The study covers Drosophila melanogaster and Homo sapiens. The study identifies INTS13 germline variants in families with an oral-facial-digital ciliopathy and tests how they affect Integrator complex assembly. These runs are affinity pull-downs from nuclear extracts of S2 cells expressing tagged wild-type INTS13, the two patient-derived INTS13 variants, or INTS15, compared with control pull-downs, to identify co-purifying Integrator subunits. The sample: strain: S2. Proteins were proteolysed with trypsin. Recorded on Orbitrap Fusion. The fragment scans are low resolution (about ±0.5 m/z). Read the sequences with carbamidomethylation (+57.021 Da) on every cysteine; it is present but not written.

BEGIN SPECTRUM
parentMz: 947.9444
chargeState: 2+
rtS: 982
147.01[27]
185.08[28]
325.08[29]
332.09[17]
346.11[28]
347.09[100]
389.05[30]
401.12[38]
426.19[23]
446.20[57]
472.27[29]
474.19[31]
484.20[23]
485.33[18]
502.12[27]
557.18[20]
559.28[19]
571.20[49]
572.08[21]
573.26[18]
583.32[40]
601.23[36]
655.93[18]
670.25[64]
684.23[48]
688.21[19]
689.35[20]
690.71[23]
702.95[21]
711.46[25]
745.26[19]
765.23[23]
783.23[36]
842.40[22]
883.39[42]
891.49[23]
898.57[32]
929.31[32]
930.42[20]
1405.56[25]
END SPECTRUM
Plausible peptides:
- IAM[Oxidation]SAPSMQASMQAQAQK (90%)
Modified residues: oxidation on M3; Calculated monoisotopic mass: 1893.8747 Da; Measured neutral mass: 1893.874 Da; Residues the ladder does not order: I1-A2, S4-A5, P6-A14, A16-Q17
Interpreted peaks: y1 = 147.01, b2 = 185.08, b3 = 332.09, y3 = 346.11, b4-H2O = 401.12, b5-H2O = 472.27, y4 = 474.19, a6 = 559.28, y8 or y17 2+ = 891.49, y13 = 1405.56